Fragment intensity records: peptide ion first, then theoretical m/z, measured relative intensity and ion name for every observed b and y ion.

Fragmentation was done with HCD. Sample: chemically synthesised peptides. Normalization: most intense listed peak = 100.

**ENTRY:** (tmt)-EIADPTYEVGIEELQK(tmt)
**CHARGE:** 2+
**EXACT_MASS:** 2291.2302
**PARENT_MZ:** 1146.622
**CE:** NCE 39
    1634.884: 4 [y12]
    1436.783: 2 [y10]
    1304.657: 3 [b10]
    1273.720: 3 [y9]
    1247.636: 2 [b9]
    1148.567: 8 [b8]
    1144.677: 6 [y8]
    1045.609: 12 [y7]
    1019.525: 4 [b7]
    988.588: 3 [y6]
    875.504: 9 [y5]
    856.461: 7 [b6]
    755.414: 2 [b5]
    746.461: 9 [y4]
    658.361: 100 [b4]
    617.418: 13 [y3]
    543.334: 22 [b3]
    504.334: 16 [y2]
    472.297: 33 [b2]
    376.276: 24 [y1]
    359.213: 68 [b1]

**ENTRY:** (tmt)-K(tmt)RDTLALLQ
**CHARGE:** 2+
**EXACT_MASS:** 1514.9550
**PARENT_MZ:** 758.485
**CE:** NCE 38
    1369.893: 3 [b8]
    1256.809: 7 [b7]
    1143.725: 9 [b6]
    1072.688: 3 [b5]
    959.604: 3 [b4]
    858.556: 3 [b3]
    685.450: 56 [b8++]
    628.908: 100 [b7++]
    587.428: 9 [b1]
    572.366: 96 [b6++]
    536.848: 16 [b5++]
    480.306: 9 [b4++]
    260.160: 20 [y2]
    147.076: 43 [y1]

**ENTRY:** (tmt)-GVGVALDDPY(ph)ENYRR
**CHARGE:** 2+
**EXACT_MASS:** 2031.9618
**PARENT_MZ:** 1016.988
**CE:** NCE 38
    1491.626: 2 [y11]
    1307.505: 3 [y9]
    1192.478: 10 [y8]
    1077.451: 62 [y7]
    956.525: 100 [b8]
    929.932: 6 [b14++]
    841.498: 40 [b7]
    726.471: 14 [b6]
    613.387: 33 [b5]
    608.326: 4 [y4]
    542.350: 41 [b4]
    539.229: 4 [y7++]
    494.283: 3 [y3]
    443.282: 38 [b3]
    386.260: 28 [b2]
    331.220: 3 [y2]
    287.192: 28 [b1]
    175.119: 35 [y1]

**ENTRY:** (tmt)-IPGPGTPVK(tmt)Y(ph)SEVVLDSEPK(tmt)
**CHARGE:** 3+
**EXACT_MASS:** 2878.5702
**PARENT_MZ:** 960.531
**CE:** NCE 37
    1331.726: 2 [y10]
    1269.169: 10 [y19++]
    1192.132: 3 [y17++]
    1096.094: 2 [b16++]
    1064.571: 9 [y14++]
    1016.583: 10 [y7]
    982.039: 3 [b14++]
    966.510: 2 [y12++]
    948.572: 2 [b8]
    932.505: 8 [b13++]
    917.514: 15 [y6]
    882.971: 5 [b12++]
    804.430: 11 [y5]
    752.450: 4 [b6]
    689.403: 35 [y4]
    653.418: 2 [b9++]
    602.371: 5 [y3]
    497.328: 7 [b3]
    473.328: 85 [y2]
    440.307: 3 [b2]
    376.276: 13 [y1]
    343.254: 100 [b1]

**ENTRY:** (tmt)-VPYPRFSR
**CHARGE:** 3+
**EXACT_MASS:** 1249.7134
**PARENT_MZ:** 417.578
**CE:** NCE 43
    922.489: 1 [y7]
    662.373: 1 [y5]
    589.355: 4 [b3]
    461.748: 19 [y7++]
    426.291: 4 [b2]
    421.758: 2 [b5++]
    413.222: 2 [y6++]
    409.219: 10 [y3]
    331.690: 8 [y5++]
    329.239: 100 [b1]
    262.151: 4 [y2]
    175.119: 16 [y1]

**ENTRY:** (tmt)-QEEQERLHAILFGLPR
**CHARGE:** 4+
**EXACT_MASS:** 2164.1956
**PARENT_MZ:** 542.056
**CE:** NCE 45
    1279.659: 3 [b8]
    1142.600: 3 [b7]
    1029.516: 2 [b6]
    873.415: 15 [b5]
    815.514: 5 [y7]
    744.373: 10 [b4]
    732.394: 5 [b10++]
    702.430: 37 [y6]
    675.852: 24 [b9++]
    640.333: 81 [b8++]
    616.314: 15 [b3]
    589.346: 66 [y5]
    571.804: 30 [b7++]
    517.304: 4 [y13+++]
    515.262: 100 [b6++]
    487.271: 21 [b2]
    442.277: 58 [y4]
    427.225: 3 [b8+++]
    385.256: 5 [y3]
    358.229: 20 [b1]
    272.172: 26 [y2]
    175.119: 30 [y1]
    120.081: 54 [imm. F]

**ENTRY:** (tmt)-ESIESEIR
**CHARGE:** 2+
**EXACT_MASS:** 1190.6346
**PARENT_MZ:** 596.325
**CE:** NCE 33
    1017.530: 15 [b7]
    904.446: 72 [b6]
    833.436: 17 [y7]
    775.404: 14 [b5]
    688.371: 27 [b4]
    559.329: 12 [b3]
    504.278: 18 [y4]
    359.213: 13 [b1]
    288.203: 100 [y2]
    175.119: 50 [y1]

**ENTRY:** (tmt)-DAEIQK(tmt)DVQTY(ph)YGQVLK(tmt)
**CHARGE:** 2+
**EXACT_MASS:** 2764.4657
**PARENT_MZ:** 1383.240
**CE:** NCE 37
    1507.776: 15 [y10]
    1357.773: 15 [b8]
    1280.649: 12 [y8]
    1258.704: 59 [b7]
    1211.145: 9 [y16++]
    1143.677: 18 [b6]
    1089.530: 9 [b14++]
    1025.500: 8 [b13++]
    936.572: 20 [y6]
    915.458: 11 [b11++]
    786.419: 16 [b5]
    773.508: 28 [y5]
    743.419: 8 [b9++]
    716.487: 7 [y4]
    658.361: 21 [b4]
    588.428: 26 [y3]
    545.277: 44 [b3]
    489.360: 58 [y2]
    416.234: 10 [b2]
    376.276: 100 [y1]
    345.197: 28 [b1]

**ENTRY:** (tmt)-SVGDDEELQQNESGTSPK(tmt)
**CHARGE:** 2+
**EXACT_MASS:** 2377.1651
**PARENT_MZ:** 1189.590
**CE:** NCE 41
    1202.574: 8 [b9]
    1176.606: 3 [y9]
    1074.515: 11 [b8]
    1048.547: 5 [y8]
    961.431: 38 [b7]
    832.389: 24 [b6]
    805.462: 13 [y6]
    718.430: 11 [y5]
    703.346: 57 [b5]
    661.408: 7 [y4]
    588.319: 41 [b4]
    560.361: 23 [y3]
    473.328: 100 [y2]
    416.271: 22 [b2]
    376.276: 28 [y1]
    317.202: 53 [b1]

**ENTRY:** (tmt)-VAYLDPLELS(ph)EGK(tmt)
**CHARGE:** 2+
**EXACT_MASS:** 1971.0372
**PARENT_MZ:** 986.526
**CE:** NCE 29
    1181.602: 17 [y8]
    1130.630: 12 [b8]
    888.503: 6 [b6]
    791.450: 100 [b5]
    729.338: 6 [y4]
    676.423: 17 [b4]
    563.339: 19 [b3]
    562.340: 11 [y3]
    433.297: 10 [y2]
    400.276: 18 [b2]
    376.276: 11 [y1]
    329.239: 21 [b1]